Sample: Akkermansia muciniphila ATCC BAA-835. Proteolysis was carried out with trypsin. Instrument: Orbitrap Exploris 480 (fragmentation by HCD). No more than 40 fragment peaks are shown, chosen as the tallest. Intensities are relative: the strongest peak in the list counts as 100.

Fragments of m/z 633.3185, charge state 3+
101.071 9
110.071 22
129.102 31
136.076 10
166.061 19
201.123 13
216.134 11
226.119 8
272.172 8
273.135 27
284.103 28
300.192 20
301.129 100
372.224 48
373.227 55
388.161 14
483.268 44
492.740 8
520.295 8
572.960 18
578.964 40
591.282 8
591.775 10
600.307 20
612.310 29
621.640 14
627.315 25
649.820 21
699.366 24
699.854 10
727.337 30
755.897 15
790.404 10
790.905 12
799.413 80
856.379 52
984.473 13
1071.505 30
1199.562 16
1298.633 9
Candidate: YHSLVVQSKEDEPNPR
Chance of being right: 0.99
Not ruled out: none
Mods: none
Calculated monoisotopic mass: 1896.9330 Da
Protein match: Anthranilate phosphoribosyltransferase (trpD, B2ULG6)
Order taken from the database: L4-V5, P13-N14, P15-R16
Fragment matches:
101.071 9 Q immonium
110.071 22 H immonium
129.102 31 ?
136.076 10 Y immonium
166.061 19 ?
201.123 13 int(SL)
216.134 11 int(SK)
226.119 8 ?
272.172 8 y2
273.135 27 a2
284.103 28 ?
300.192 20 int(SLV)
301.129 100 b2
372.224 48 ?
373.227 55 ?
388.161 14 b3
483.268 44 y4
492.740 8 y8++
520.295 8 ?
572.960 18 ?
578.964 40 y15+++
591.282 8 y10-H2O++
591.775 10 y10-NH3++
600.307 20 ?
612.310 29 y5
621.640 14 ?
627.315 25 parent-H2O+++
649.820 21 y11++
699.366 24 ?
699.854 10 ?
727.337 30 y6
755.897 15 y13++
790.404 10 y14-H2O++
790.905 12 y14-NH3++
799.413 80 y14++
856.379 52 y7
984.473 13 y8
1071.505 30 y9
1199.562 16 y10
1298.633 9 y11